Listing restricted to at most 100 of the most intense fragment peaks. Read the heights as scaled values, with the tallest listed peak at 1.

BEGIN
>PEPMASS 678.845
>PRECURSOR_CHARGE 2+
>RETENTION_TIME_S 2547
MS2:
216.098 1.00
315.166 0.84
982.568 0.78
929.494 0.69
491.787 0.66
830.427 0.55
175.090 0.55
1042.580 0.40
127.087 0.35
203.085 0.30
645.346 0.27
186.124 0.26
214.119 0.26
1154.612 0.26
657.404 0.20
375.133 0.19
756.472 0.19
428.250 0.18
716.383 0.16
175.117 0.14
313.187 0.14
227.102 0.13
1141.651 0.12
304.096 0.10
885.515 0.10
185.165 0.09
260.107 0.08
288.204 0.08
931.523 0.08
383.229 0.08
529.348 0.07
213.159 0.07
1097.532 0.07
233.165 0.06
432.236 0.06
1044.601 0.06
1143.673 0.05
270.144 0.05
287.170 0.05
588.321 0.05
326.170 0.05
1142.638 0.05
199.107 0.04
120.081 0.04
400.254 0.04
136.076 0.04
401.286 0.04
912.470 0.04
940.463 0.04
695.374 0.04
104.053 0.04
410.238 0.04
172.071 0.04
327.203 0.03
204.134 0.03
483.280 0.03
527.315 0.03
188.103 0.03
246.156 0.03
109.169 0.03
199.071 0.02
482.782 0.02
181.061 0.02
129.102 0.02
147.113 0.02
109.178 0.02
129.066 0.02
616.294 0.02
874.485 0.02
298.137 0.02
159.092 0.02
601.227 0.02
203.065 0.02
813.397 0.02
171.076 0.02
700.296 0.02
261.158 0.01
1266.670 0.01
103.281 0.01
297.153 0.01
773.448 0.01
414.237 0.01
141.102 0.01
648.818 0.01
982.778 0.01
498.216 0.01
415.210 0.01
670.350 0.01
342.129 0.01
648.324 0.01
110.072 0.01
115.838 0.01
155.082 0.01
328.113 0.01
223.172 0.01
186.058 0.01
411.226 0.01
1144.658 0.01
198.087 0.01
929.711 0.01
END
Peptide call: AMGDPEVQQILR
Estimated probability: 0.90
Modified residues: none
Elemental formula: C57H97N17O19S
Intensity explained: 35%
Protein: Stress-induced-phosphoprotein 1 (PSYICH_LOCUS12212, A0A9P0D9B6)
Residues: 494-505
Species: Psylliodes chrysocephalus
Order taken from the database: A1-M2
Explained peaks:
104.053: Imm-M
175.090: a(2)
175.117: y(1)
203.085: b(2)
260.107: b(3)
288.204: y(2)
304.096: internal-MGD
326.170: internal-PEV
342.129: internal-DPE
375.133: b(4)
401.286: y(3)
482.782: y(8)-H2O^2
483.280: y(8)-NH3^2
491.787: y(8)^2
529.348: y(4)
601.227: b(6)
657.404: y(5)
695.374: internal-PEVQQI
700.296: b(7)
756.472: y(6)
885.515: y(7)
982.568: y(8)
1154.612: y(10)

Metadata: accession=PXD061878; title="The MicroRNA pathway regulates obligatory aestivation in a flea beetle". Origin (species): Psylliodes chrysocephalus. The sample: material: whole body, adult females (pool of 4). Enzymatic digestion was performed using trypsin. MS/MS on Q Exactive, fragmentation by HCD.